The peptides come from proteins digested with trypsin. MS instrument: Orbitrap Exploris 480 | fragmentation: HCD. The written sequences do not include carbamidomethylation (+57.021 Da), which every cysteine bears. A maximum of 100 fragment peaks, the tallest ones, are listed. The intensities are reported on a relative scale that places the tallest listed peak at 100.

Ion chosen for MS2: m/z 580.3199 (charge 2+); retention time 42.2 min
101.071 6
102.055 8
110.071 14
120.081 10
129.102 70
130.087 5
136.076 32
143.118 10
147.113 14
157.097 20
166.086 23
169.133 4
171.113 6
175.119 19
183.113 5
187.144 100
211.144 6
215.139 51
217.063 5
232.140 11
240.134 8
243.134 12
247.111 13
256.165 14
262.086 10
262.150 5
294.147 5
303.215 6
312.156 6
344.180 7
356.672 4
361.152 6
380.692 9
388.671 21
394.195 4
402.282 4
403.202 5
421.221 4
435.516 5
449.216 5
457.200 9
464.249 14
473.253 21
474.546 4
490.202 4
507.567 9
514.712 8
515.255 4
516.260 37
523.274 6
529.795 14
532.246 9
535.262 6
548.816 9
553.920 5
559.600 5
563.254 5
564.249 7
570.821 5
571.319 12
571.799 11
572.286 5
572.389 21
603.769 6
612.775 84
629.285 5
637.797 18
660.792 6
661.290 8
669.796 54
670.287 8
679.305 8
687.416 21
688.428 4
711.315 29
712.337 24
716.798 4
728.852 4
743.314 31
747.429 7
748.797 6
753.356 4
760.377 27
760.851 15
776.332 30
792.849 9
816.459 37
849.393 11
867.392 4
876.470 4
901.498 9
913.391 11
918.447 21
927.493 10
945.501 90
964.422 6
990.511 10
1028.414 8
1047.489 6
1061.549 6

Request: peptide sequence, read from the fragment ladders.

The uncharged mass of the precursor at m/z 580.3199 (2+) is 1158.625 Da.

We read the y series from the C-terminus, starting from water plus a proton (19.018):
y1 175.119: +156.101 = R
y2 303.215: +128.096 = K
y3 402.282: +99.067 = V
y5 572.389: +170.107 = maybe A + V, or G + L/I; order not shown
y6 687.416: +115.027 = D
y7 816.459: +129.043 = E
y8 945.501: +129.042 = E
Gap between the last y ion and the whole peptide (MH+): 214.13 = maybe L/I + T; order not shown

Starting from a proton (1.007), the b series reads from the N-terminus:
b2 215.139: +214.132 = maybe L/I + T; order not shown
b3 344.180: +129.041 = E

These singly charged ions give only part of the sequence: <214.132>EED<170.107>VKR.

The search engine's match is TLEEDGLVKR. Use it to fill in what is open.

TL accounts for the 214.132 gap (calc. 214.132).
GL accounts for the 170.107 gap (calc. 170.106).
Total: 1158.624 Da calculated, 1158.625 Da from the precursor.

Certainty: secure, 99%
Interpreted peaks:
175.119,y1
303.215,y2
402.282,y3
572.389,y5
687.416,y6
816.459,y7
945.501,y8
473.253,y8^2
529.795,y9^2
215.139,b2
344.180,b3
927.493,y8-H2O
464.249,y8-H2O^2
187.144,a2
571.319,parent-H2O^2
102.055,imm. E
Another precursor seems to contribute: GVVM(+15.99)NPVDHPM(+15.99)GGGEGR, charge 3, m/z 580.93; its peaks: b2 157.097, y2 232.140, b3 256.165, b4 403.202, y6 532.246, y8 776.332, y9 913.391